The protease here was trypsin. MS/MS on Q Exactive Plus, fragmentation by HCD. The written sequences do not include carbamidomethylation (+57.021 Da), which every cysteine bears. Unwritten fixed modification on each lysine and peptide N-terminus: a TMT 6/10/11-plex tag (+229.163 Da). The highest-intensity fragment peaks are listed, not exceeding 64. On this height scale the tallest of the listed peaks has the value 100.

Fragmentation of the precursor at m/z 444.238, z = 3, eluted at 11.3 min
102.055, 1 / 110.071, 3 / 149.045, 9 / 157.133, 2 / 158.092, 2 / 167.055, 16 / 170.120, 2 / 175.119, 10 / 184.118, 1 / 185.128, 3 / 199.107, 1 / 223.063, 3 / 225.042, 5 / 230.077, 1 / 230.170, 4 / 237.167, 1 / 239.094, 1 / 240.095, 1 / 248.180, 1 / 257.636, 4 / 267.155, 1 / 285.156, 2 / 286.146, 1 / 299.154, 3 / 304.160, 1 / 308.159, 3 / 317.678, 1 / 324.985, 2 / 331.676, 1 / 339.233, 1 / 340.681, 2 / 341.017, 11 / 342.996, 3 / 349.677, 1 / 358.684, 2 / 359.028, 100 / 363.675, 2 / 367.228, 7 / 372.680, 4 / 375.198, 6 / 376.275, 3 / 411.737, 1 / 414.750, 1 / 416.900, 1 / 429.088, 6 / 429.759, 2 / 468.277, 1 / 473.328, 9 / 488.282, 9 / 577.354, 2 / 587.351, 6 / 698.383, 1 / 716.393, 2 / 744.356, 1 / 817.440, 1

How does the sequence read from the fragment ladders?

Taking the precursor at m/z 444.238 with its charge of 3+, we get a neutral mass of 1329.692 Da.

The y-ion series, read from the C-terminus, with a start of 19.018 (water plus a proton):
y1 175.119: +156.101 = R
y2 304.160: +129.041 = E
y3 375.198: +71.038 = A
y4 488.282: +113.084 = L/I
y5 587.351: +99.069 = V
y6 716.393: +129.042 = E
y7 817.440: +101.047 = T
Final y -> MH+: 513.26 = a gap that may be H + M(+15.99), after taking off the terminal +229.16 (this step gives no order)

b series, N-terminal end first, starting from the mass of a proton (1.007):
b1 367.228: +366.221 = H with the terminal +229.16
b? 744.356: +377.128 = a gap, left open

Given the precursor mass, the b ion at 367.228 and the y ion at 817.440 break bonds that are 147.04 apart: M(+15.99)

The match is the peptide HM(+15.99)TEVLAER. Its calculated mass is 1329.691 Da. Note that the steps do not separate L from I.

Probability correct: 0.99
Assigned peaks:
| m/z | ion |
|---|---|
| 102.06 | E immonium |
| 110.07 | H immonium |
| 158.09 | y1-NH3 |
| 175.12 | y1 |
| 184.12 | b1++ |
| 230.17 | cleaved tag |
| 257.64 | b2++ |
| 299.15 | b3-H2O++ |
| 304.16 | y2 |
| 308.16 | b3++ |
| 339.23 | a1 |
| 363.68 | b4-H2O++ |
| 367.23 | b1 |
| 372.68 | b4++ |
| 375.20 | y3 |
| 488.28 | y4 |
| 587.35 | y5 |
| 698.38 | y6-H2O |
| 716.39 | y6 |
| 744.36 | b4 |
| 817.44 | y7 |